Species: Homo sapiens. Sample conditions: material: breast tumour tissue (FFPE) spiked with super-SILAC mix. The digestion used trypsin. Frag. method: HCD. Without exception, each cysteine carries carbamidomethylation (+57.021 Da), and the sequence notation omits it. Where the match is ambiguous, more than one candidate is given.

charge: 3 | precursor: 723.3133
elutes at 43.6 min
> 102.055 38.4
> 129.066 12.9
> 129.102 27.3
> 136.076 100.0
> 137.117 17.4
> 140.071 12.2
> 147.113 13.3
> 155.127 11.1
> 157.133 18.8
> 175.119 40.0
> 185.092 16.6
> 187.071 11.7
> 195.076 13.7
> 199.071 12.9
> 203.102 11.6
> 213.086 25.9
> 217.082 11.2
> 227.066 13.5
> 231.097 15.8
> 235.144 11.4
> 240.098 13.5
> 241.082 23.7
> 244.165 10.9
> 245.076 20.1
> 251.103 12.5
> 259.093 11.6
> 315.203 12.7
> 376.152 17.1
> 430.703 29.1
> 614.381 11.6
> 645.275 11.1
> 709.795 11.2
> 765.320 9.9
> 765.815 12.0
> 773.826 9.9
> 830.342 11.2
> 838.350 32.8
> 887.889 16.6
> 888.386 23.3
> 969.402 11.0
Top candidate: ETYVEQEQGEN[+0.9840]ANDRNDR
ID confidence: 0.65
Close rivals: ETYVEQEQ[+0.9840]GENANDRNDR (confidence 0.10); ETYVEQEQGENAN[+0.9840]DRNDR (confidence 0.05)
Source protein: Exosome complex exonuclease RRP44 (DIS3, Q9Y2L1)
Protein's organism: Homo sapiens
Neutral mass: 2166.918 Da
Labelled peaks, assuming the first: [(102.055, "a1"), (136.076, "Y immonium"), (175.119, "y1"), (187.071, "internal GE"), (203.102, "a2"), (213.086, "b2-H2O"), (217.082, "internal EN[+0.9840]-CO"), (227.066, "internal EN[+0.9840]-H2O"), (231.097, "b2"), (245.076, "internal EN[+0.9840]"), (376.152, "b3-H2O"), (430.703, "y7^2+"), (645.275, "y11^2+"), (709.795, "y12^2+"), (765.320, "y13-NH3^2+"), (773.826, "y13^2+"), (838.350, "y14^2+"), (887.889, "y15^2+"), (888.386, "y15^2+ isotope"), (969.402, "y16^2+")]